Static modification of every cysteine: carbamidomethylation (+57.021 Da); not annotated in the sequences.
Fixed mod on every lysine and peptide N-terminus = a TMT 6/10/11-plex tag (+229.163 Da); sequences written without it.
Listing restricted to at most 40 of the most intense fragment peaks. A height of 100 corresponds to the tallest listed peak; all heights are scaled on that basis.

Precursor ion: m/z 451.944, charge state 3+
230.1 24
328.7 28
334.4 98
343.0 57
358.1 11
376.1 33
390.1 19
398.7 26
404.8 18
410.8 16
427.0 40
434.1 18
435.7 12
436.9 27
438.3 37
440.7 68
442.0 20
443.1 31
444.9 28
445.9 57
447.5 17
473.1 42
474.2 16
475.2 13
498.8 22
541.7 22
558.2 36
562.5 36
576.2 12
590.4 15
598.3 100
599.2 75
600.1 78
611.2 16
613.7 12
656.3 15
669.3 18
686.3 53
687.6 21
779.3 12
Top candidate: QSLPASIRPR
P(correct): 98%
Next best: none close
Modifications: only the fixed ones; Elemental formula: C56[13C]4H105N18[15N]O16; Monoisotopic mass: 1352.8091 Da; Backbone bonds with an ion: 4 of 9; Protein's organism: Mus musculus; Precursor neutral mass: 1352.810 Da; Order not shown by the fragments: S2-L3, P4-R8
What each peak is: 358.1: b1, 398.7: y7^2, 445.9: precursor-18^3, 498.8: y9^2, 541.7: b8^2, 558.2: b3, 590.4: b9^2

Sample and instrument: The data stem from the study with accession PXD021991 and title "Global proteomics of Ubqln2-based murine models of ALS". Organisms in this study: Homo sapiens and Mus musculus. Experimental condition: material: hippocampus; tmt channels: Ubqln2 knockout and wild type littermates mixed; method: TMT10-plex SPS-MS3, Orbitrap Fusion; fraction: 7. The proteins had been digested by trypsin. The technique used to fragment the peptides was CID. Low-resolution MS/MS; allow 0.5 m/z on fragment masses.